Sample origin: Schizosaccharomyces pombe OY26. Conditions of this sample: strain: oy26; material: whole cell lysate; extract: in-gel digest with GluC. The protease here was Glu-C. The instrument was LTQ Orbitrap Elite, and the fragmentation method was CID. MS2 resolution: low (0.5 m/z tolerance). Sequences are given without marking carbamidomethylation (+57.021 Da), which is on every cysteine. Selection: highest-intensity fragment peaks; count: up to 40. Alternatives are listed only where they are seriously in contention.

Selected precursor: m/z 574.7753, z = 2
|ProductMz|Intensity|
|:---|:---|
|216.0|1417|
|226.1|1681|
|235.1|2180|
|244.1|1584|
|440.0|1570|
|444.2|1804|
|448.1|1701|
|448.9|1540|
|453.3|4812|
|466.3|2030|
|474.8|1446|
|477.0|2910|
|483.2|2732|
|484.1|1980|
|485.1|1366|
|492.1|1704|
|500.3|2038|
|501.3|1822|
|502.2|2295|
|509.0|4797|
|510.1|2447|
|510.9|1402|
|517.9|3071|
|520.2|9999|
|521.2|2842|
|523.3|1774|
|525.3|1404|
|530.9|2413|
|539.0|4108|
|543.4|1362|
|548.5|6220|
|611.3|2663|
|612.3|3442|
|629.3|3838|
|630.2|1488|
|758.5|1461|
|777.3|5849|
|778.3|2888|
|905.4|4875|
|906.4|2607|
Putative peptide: NEKKEPTSSE
Confidence: 99%
Elemental formula: C46H77N13O21; Calculated monoisotopic mass: 1147.5357 Da; Intensity explained: 54%; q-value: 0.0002; Protein match: Putative nucleosome assembly protein C364.06 (SPCC364.06, O59797); Neutral mass: 1147.536 Da; Order not fixed by the main ion series: P6-S8, S9-E10
Ion assignments: 520.2 = y5, 777.3 = y7, 905.4 = y8, 453.3 = y8^2+, 629.3 = b5, 517.9 = y9^2+, 778.3 = y7 isotope, 521.2 = y5 isotope, 483.2 = b4-17, 611.3 = b5-18, 906.4 = y8 isotope, 502.2 = y5-18, 235.1 = y2, 500.3 = b4, 226.1 = b2-18, 244.1 = b2, 630.2 = b5 isotope, 216.0 = a2